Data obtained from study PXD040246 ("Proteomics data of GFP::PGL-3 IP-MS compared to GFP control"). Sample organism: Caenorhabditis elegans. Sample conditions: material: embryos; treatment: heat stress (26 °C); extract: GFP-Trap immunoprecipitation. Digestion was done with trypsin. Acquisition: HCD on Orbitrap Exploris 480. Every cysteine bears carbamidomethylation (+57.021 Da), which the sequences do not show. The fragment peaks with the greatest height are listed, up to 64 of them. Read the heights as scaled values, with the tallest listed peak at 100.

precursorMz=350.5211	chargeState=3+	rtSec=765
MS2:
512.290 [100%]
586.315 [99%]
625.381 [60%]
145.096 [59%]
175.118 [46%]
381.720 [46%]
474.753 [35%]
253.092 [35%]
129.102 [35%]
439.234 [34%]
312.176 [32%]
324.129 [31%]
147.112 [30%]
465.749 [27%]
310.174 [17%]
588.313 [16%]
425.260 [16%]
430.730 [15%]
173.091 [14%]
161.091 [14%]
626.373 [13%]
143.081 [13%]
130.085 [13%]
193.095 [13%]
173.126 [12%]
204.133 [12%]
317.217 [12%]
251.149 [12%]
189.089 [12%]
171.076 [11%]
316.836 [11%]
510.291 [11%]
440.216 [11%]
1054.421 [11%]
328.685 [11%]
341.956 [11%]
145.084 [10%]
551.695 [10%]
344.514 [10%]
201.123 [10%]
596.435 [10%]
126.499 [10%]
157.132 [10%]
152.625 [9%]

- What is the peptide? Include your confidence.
  TADHLSLHR, secure, 99%

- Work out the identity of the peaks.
  a2 145.096, b2 173.091, int LS-CO 173.126, y1 175.118, int LS 201.123, int HL 251.149, int DH 253.092, y2 312.176, y8 3+ 316.836, int ADH 324.129, prec-H2O 3+ 344.514, y6 2+ 381.720, y3 425.260, y7 2+ 439.234, y8-H2O 2+ 465.749, y8 2+ 474.753, y4 512.290, y5 625.381